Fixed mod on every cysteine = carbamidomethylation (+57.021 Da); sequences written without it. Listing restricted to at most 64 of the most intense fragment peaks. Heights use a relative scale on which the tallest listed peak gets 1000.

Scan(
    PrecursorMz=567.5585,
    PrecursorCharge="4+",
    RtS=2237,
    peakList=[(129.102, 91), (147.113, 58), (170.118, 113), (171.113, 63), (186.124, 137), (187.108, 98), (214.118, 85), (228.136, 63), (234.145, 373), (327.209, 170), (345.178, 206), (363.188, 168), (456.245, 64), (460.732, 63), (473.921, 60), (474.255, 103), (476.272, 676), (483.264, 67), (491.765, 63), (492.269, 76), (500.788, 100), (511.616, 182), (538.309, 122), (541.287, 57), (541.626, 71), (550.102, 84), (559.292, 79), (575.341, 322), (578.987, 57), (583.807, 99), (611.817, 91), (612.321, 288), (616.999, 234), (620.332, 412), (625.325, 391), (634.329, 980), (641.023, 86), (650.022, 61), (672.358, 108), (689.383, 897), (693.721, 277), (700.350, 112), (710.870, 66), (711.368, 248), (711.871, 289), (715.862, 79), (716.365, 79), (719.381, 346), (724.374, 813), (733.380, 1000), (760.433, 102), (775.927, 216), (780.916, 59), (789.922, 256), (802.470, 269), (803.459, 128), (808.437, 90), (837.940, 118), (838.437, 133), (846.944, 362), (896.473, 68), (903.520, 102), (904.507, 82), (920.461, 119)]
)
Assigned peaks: 147.113 is y1 +K, 234.145 is y2 +S, 363.188 is y3 +E, 476.272 is y4 +L, 575.341 is y5 +V, 689.383 is y6 +N, 802.470 is y7 +I, 903.520 is y8 +T, 500.788 is y9^2+ +P, 808.437 is y15^2+, 538.309 is b5, 491.765 is b9^2+, 583.807 is b11^2+ +PS, 634.329 is b12^2+ +T, 733.380 is b14^2+ +PT, 789.922 is b15^2+ +I, 846.944 is b16^2+ +N, 896.473 is b17^2+ +V, 129.102 is y1-H2O, 345.178 is y3-H2O, 672.358 is y6-NH3, 492.269 is y9-NH3^2+, 625.325 is b12-H2O^2+, 724.374 is b14-H2O^2+, 780.916 is b15-H2O^2+, 837.940 is b16-H2O^2+, 838.437 is b16-NH3^2+, 186.124 is internal NV-CO, 214.118 is internal NV, 228.136 is internal IN, 456.245 is internal NVLE
Best hit: GRLPNNSSRPSTPTINVLESK
Confidence: confident, 99%
Mods: none | Theoretical neutral mass: 2266.2030 Da | Backbone bonds with an ion: 13 of 20 | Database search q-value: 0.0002 | Protein match: Histone-lysine N-methyltransferase EZH2 (EZH2, Q15910) | Residues: 356-376 | Stretches of unproven order: G1-N5, S7-R9, P10-S11

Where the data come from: Organism of origin: Homo sapiens. Cleavage enzyme: trypsin. Tandem mass spectra were obtained on LTQ Orbitrap by means of HCD fragmentation.